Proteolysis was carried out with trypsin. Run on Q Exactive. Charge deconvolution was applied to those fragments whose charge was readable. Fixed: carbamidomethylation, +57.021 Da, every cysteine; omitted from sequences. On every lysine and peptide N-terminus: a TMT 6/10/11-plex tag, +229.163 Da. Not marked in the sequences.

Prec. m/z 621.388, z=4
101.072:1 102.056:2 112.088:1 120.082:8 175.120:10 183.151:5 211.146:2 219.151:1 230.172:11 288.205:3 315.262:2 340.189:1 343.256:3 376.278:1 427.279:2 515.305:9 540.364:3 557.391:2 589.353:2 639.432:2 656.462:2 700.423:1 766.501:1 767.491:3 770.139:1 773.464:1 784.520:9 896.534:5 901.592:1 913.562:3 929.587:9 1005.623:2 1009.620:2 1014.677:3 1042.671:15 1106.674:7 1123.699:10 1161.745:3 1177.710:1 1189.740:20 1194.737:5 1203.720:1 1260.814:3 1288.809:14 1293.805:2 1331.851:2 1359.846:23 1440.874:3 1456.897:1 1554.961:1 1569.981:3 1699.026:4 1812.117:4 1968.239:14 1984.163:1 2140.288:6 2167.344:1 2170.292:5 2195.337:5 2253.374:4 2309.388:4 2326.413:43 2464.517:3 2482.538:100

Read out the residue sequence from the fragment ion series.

In neutral form, the 4+ precursor at m/z 621.388 has a mass of 2481.523 Da.

Here is the y series, read from the C-terminus and starting from water plus a proton (19.018):
y1 175.120: +156.102 = R
y2 288.205: +113.085 = L/I
y4 557.391: +269.186 = a gap that could be L/I + R
y5 656.462: +99.071 = V
y6 784.520: +128.058 = Q
y7 913.562: +129.042 = E
y9 1123.699: +210.137 = a gap that could be L/I + P
y10 1194.737: +71.038 = A
y11 1293.805: +99.068 = V
y12 1440.874: +147.069 = F
y 1968.239: +527.365 = an unread stretch
y 2140.288: +172.049 = a gap that could be D + G
How far from the last y ion to MH+? 342.24 = L/I with the terminal +229.16

Beginning at a proton (1.007), read the b ions from the N-terminus:
b1 343.256: +342.249 = L/I with the terminal +229.16
b3 515.305: +172.049 = a gap that could be D + G
b5 929.587: +414.282 = a gap that could be G + K(+229.16)
b6 1042.671: +113.084 = L/I
b7 1189.740: +147.069 = F
b8 1288.809: +99.069 = V
b9 1359.846: +71.037 = A
b10 1456.897: +97.051 = P
b11 1569.981: +113.084 = L/I
b12 1699.026: +129.045 = E
b 2195.337: +496.311 = an unread stretch
Remaining mass between the last b ion and MH+ - H2O: 269.18 = a gap that could be L/I + R

Reading, N- to C-terminus: L{172.049}{414.282}LFVAPLEQV{269.186}LR (unresolved stretches are given as masses). Mass does not tell L from I, so L stands for either.

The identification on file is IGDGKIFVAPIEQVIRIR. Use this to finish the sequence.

172.049 = GD (calculated 172.048)
414.282 = GK(tmt) (calculated 414.279)
269.186 = IR (calculated 269.185)
The whole peptide comes to 2481.520 Da, against 2481.523 measured.

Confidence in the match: 0.99
Peak identities: 2482.538 -> parent; 1359.846 -> b9; 1189.740 -> b7; 1042.671 -> b6; 1968.239 -> y15; 1288.809 -> b8; 230.172 -> whole tag; 1123.699 -> y9; 175.120 -> y1; 929.587 -> b5; 784.520 -> y6; 515.305 -> b3; 120.082 -> F immonium; 1106.674 -> y9-NH3; 2140.288 -> y17; 2195.337 -> b16; 183.151 -> internal PI-CO; 1194.737 -> y10; 896.534 -> y7-NH3; 1699.026 -> b12; 1440.874 -> y12; 1161.745 -> a7; 1014.677 -> a6; 1569.981 -> b11; 767.491 -> y6-NH3; 1260.814 -> a8; 913.562 -> y7; 540.364 -> y4-NH3; 288.205 -> y2; 343.256 -> b1; 589.353 -> y10-NH3(2+); 211.146 -> internal PI; 315.262 -> a1; 639.432 -> y5-NH3; 557.391 -> y4; 1293.805 -> y11; 427.279 -> y3-NH3; 1331.851 -> a9; 656.462 -> y5; 1009.620 -> y8-NH3; 102.056 -> E immonium; 1177.710 -> y10-NH3; 340.189 -> internal PIE; 901.592 -> a5; 2167.344 -> a16; 101.072 -> Q immonium; 112.088 -> R-NH3 immonium; 1456.897 -> b10